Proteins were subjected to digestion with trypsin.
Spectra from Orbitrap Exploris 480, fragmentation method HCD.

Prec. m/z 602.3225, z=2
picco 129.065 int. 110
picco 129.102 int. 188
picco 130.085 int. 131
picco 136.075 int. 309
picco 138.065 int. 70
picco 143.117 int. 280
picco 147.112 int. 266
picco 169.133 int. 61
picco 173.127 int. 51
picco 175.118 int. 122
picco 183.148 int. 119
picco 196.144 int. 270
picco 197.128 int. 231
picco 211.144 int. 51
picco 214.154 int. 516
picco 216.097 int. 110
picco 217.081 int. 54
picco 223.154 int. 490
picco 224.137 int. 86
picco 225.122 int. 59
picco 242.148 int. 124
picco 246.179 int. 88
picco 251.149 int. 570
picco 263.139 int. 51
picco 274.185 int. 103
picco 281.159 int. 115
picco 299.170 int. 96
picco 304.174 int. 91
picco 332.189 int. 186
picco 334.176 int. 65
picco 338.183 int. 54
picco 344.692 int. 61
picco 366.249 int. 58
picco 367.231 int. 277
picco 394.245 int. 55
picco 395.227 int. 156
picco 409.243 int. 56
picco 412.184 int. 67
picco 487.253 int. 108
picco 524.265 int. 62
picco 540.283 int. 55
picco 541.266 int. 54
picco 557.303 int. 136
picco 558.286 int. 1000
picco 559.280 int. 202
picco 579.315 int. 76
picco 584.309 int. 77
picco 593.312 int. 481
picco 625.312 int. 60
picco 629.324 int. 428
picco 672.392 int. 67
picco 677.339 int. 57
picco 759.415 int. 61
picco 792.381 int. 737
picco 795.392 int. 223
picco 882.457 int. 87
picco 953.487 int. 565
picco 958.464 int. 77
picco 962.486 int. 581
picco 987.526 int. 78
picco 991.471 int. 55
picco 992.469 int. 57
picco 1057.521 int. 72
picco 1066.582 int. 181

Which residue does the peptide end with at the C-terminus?
Lysine, written K.

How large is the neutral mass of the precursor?
By the relation M = (m/z − 1.00728) × 2, M is 1202.630 Da.

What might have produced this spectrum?
- QIGIYAPEGQK (confident)

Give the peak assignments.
[(558.29, "y5"), (792.38, "y7"), (962.49, "y9"), (214.15, "a2"), (593.31, "parent-18(2+)"), (629.32, "y6"), (136.08, "Imm-Y"), (147.11, "y1"), (129.10, "y1-18"), (332.19, "y3"), (395.23, "b4-17"), (557.30, "b5-18"), (130.09, "y1-17"), (242.15, "b2"), (281.16, "b3-18"), (299.17, "b3"), (224.14, "b2-18"), (1057.52, "b10"), (334.18, "internal GIY"), (225.12, "b2-17"), (394.25, "b4-18")]